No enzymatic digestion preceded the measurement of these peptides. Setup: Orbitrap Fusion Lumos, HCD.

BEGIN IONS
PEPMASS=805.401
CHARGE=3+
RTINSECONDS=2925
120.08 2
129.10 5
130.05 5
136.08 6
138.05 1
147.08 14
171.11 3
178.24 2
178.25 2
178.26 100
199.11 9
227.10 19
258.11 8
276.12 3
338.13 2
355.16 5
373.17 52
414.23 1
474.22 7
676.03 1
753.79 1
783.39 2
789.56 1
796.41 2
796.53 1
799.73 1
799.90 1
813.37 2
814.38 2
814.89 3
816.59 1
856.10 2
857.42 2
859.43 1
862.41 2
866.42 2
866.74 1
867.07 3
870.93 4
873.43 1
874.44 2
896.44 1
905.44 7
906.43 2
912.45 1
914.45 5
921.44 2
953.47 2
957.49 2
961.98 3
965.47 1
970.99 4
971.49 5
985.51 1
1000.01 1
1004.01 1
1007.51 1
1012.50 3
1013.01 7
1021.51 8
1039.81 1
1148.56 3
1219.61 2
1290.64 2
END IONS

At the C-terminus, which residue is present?
Glutamine, i.e. Q.

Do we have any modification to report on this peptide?
No, none to report.

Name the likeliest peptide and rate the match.
TPSKQSNNKYAASSYLSLTPEQ
Estimated confidence: 0.99

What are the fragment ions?
373.17 is y3+; 227.10 is internal PE; 147.08 is y1+; 199.11 is b2+; 258.11 is y2-H2O+; 1021.51 is b19++; 905.44 is b17-H2O++; 1013.01 is b19-NH3++; 474.22 is y4+; 136.08 is imm. Y; 130.05 is y1-NH3+; 971.49 is b18++ isotope; 914.45 is b17++; 355.16 is y3-H2O+; 870.93 is b16++; 970.99 is b18++; 276.12 is y2+; 814.89 is b15++ isotope; 171.11 is a2+; 961.98 is b18-H2O++; 1012.50 is b19-H2O++; 1148.56 is b10+; 1219.61 is b11+; 814.38 is b15++; 1290.64 is b12+; 338.13 is internal SSY; 862.41 is b16-NH3++; 985.51 is b9+; 414.23 is b4+

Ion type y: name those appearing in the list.
y1, y2, y3 and y4.